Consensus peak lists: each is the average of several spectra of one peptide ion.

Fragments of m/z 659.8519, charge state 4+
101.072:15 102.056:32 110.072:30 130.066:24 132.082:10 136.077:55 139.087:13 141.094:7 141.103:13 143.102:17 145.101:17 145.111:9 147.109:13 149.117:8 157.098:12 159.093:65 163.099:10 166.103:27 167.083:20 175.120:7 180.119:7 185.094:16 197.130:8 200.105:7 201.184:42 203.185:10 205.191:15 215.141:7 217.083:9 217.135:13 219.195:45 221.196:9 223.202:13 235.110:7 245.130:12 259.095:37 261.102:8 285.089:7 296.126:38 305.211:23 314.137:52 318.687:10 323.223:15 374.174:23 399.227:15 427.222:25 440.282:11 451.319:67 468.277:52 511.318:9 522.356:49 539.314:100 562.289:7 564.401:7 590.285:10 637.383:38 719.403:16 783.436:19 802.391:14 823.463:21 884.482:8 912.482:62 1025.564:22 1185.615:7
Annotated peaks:
ion	m/z
y1 +K(itraq8)	451.319
y2 +A	522.356
y3 +D	637.383
y4 +W	823.463
y7 +YAQ	1185.615
b1 +(itraq8)-Y	468.277
b2 +A	539.314
b4 +PF	783.436
b5 +E	912.482
b6 +I	1025.564
a1	440.282
a2	511.318
a5	884.482
internal PS-28	157.098
internal PS-18	167.083
internal PS	185.094
internal AQ	200.105
internal SE	217.083
internal PF-28	217.135
internal YA	235.110
internal PF	245.130
internal PSE-18	296.126
internal PSE	314.137
internal PFE	374.174
internal EIPS	427.222
internal PSEIY	590.285
Q immonium	101.072
E immonium	102.056
Y immonium	136.077
W immonium	159.093
intact tag	305.211
Candidate peptides:
- (itraq8)-YAPFEIPSEIYAQWDAK(itraq8): 0.99
PTMs: an iTRAQ 8-plex tag on the N-terminus and an iTRAQ 8-plex tag on K17; Explained intensity: 64%; Bonds covered: 10 of 16; Protein: Transketolase 1 (tktA, P27302); Species: Escherichia coli

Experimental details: Taxonomy: Escherichia coli. MS/MS fragmentation: HCD.